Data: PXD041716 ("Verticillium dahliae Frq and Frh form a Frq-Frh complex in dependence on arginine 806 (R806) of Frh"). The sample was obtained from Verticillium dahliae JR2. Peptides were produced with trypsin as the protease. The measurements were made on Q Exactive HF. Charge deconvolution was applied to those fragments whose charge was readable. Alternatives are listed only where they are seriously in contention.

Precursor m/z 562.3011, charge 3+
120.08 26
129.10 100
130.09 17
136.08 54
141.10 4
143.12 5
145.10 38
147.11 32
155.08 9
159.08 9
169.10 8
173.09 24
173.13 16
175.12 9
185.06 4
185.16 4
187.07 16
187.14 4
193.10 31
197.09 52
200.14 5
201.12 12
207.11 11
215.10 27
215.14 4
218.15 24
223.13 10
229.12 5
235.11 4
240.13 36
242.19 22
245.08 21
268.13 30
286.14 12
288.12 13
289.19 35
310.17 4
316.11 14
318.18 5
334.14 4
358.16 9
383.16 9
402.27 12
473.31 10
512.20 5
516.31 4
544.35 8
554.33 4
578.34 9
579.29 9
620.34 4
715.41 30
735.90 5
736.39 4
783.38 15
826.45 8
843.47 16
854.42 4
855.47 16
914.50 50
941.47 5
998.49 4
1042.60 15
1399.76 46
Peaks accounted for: y1 at 147.11, y2 at 218.15, y3 at 289.19, y3^2 at 145.10, y4 at 402.27, y5 at 473.31, y6 at 544.35, y8 at 715.41, y9 at 843.47, y10 at 914.50, y11 at 1042.60, y12^2 at 578.34, y14 at 1399.76, y15^2 at 735.90, b2 at 215.10, b3 at 286.14, y1-H2O at 129.10, y1-NH3 at 130.09, y2-H2O at 200.14, y2-NH3 at 201.12, b2-H2O at 197.09, b3-H2O at 268.13, b4-H2O at 383.16, b5-H2O at 512.20, int. TA-H2O at 155.08, int. AD-CO at 159.08, int. TA at 173.09, int. AD at 187.07, int. LK at 242.19, int. DE at 245.08, int. TAD at 288.12, int. ADE at 316.11, int. DEL at 358.16
Candidates:
  (ac)-ATADELKAQGNAAIAAK 0.99
Mods: acetylation on the N-terminus | Calculated mass: 1683.8792 Da | Share of listed intensity explained: 69% | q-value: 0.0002 | Order not fixed by the main ion series: A1-T2, D4-E5, G10-N11